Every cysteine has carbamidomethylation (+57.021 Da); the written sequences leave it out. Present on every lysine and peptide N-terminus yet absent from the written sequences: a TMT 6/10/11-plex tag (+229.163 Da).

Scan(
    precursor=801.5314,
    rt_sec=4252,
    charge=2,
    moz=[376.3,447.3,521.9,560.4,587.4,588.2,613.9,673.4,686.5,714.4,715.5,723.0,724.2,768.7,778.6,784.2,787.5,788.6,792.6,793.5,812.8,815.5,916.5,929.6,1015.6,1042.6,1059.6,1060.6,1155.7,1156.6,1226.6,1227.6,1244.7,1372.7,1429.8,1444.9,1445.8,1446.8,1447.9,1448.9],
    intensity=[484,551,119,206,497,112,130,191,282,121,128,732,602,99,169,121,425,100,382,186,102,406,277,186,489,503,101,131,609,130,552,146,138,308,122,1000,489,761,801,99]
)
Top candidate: KVENLIAK
Estimated confidence: 99%
Molecular formula: C65[13C]12H135N14[15N]3O18 | Precursor mass error: -0.1 ppm | Share of listed intensity explained: 52% | Backbone bonds with an ion: 7 of 7 | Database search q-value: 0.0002 | Measured neutral mass: 1601.048 Da | Order not shown by the fragments: none
Fragment matches: y1 = 376.3, y2 = 447.3, y3 = 560.4, y4 = 673.4, y5 = 787.5, y6 = 916.5, y7 = 1015.6, b1 = 587.4, b2 = 686.5, b3 = 815.5, b4 = 929.6, b5 = 1042.6, b5 2+ = 521.9, b6 = 1155.7, b7 = 1226.6, b7 2+ = 613.9, prec-H2O 2+ = 792.6, b1 isotope = 588.2, y5 isotope = 788.6, b6 isotope = 1156.6, b7 isotope = 1227.6

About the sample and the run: The material is from Homo sapiens. Proteolysis: trypsin. MS2 spectra: CID, acquired on Orbitrap Fusion. Fragment tolerance: 0.5 m/z.